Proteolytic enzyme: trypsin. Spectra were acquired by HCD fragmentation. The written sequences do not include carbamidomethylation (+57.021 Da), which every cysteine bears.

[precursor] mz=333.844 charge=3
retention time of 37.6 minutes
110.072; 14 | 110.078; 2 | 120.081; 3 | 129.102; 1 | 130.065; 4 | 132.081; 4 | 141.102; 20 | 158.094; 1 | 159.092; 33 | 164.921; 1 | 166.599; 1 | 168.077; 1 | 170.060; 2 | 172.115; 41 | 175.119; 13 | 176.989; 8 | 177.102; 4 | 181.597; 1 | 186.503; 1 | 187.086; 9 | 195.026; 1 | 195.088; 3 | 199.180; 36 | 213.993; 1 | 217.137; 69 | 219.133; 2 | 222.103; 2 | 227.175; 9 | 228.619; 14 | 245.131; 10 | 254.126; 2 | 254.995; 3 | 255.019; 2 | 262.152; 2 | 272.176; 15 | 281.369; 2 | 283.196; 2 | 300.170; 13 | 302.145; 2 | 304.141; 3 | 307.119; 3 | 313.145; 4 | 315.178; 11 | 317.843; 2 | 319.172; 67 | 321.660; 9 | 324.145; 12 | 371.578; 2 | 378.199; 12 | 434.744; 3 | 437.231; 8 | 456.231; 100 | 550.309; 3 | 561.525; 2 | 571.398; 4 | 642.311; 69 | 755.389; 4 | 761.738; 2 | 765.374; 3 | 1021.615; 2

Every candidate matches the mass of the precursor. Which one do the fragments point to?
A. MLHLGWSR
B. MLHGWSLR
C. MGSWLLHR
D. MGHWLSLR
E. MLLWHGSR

E
The b and y ions that match come to 6 for A, 6 for B, 2 for C, 3 for D and 11 for E.

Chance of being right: 99%
Explained peaks:
175.119,y1
262.152,y2
319.172,y3
456.231,y4
228.619,y4(2+)
642.311,y5
321.660,y5(2+)
755.389,y6
378.199,y6(2+)
434.744,y7(2+)
245.131,b2
158.094,y1-NH3
302.145,y3-NH3
313.145,y5-NH3(2+)
217.137,a2
195.088,int(HG)
199.180,int(LL-CO)
227.175,int(LL)
272.176,int(LW-CO)
300.170,int(LW)
324.145,int(WH)
437.231,int(LWH)
110.072,imm(H)
159.092,imm(W)